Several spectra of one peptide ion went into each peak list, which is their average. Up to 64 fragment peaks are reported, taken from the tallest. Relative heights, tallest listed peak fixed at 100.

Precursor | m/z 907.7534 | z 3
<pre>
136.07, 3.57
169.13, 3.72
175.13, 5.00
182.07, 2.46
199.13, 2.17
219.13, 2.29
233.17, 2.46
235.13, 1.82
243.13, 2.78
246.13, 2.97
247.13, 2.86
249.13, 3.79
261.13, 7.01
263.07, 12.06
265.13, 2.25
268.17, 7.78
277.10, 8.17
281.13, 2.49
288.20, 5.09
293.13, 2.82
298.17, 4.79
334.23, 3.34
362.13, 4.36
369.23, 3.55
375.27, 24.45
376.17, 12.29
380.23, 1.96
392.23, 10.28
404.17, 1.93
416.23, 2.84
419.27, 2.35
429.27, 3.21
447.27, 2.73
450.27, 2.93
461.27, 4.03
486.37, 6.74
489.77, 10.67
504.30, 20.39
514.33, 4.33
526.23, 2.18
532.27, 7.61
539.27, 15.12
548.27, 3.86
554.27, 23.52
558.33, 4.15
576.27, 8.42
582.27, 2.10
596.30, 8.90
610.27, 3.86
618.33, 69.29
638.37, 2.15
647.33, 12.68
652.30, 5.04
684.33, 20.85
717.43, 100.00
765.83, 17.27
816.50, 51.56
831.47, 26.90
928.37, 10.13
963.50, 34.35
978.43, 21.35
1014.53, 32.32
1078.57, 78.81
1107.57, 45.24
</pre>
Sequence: APVTYDALM[+15.9949]EMEYLDM[+15.9949]VVNESLR - 98%
Modified residues: oxidation on M9 and oxidation on M16
Calculated monoisotopic mass: 2720.2383 Da
Intensity explained: 75%
Bond coverage: 19 of 22
Source protein: Cytochrome P450 3A18 (Cyp3a18, Q64581)
Organism: Rattus norvegicus
Residues the ladder does not order: A1-P2, A7-L8, M11-E12
Assignments:
<pre>
136.07, 3.57 = Y immonium
169.13, 3.72 = b2
175.13, 5.00 = y1
182.07, 2.46 = ?
199.13, 2.17 = ?
219.13, 2.29 = ?
233.17, 2.46 = ?
235.13, 1.82 = ?
243.13, 2.78 = ?
246.13, 2.97 = ?
247.13, 2.86 = ?
249.13, 3.79 = ?
261.13, 7.01 = ?
263.07, 12.06 = ?
265.13, 2.25 = ?
268.17, 7.78 = b3
277.10, 8.17 = ?
281.13, 2.49 = ?
288.20, 5.09 = y2
293.13, 2.82 = ?
298.17, 4.79 = ?
334.23, 3.34 = ?
362.13, 4.36 = ?
369.23, 3.55 = b4
375.27, 24.45 = y3
376.17, 12.29 = ?
380.23, 1.96 = ?
392.23, 10.28 = ?
404.17, 1.93 = ?
416.23, 2.84 = ?
419.27, 2.35 = ?
429.27, 3.21 = ?
447.27, 2.73 = ?
450.27, 2.93 = ?
461.27, 4.03 = ?
486.37, 6.74 = y4-18
489.77, 10.67 = b9^2
504.30, 20.39 = y4
514.33, 4.33 = b5-18
526.23, 2.18 = ?
532.27, 7.61 = b5
539.27, 15.12 = ?
548.27, 3.86 = ?
554.27, 23.52 = b10^2
558.33, 4.15 = ?
576.27, 8.42 = ?
582.27, 2.10 = ?
596.30, 8.90 = y10^2
610.27, 3.86 = ?
618.33, 69.29 = y5
638.37, 2.15 = ?
647.33, 12.68 = b6
652.30, 5.04 = ?
684.33, 20.85 = b12^2
717.43, 100.00 = y6
765.83, 17.27 = b13^2
816.50, 51.56 = y7
831.47, 26.90 = b8
928.37, 10.13 = ?
963.50, 34.35 = y8
978.43, 21.35 = b9
1014.53, 32.32 = ?
1078.57, 78.81 = y9
1107.57, 45.24 = b10
</pre>

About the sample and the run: Source organism: Rattus norvegicus. Fragmentation by CID. MS2 resolution: low (0.5 m/z tolerance).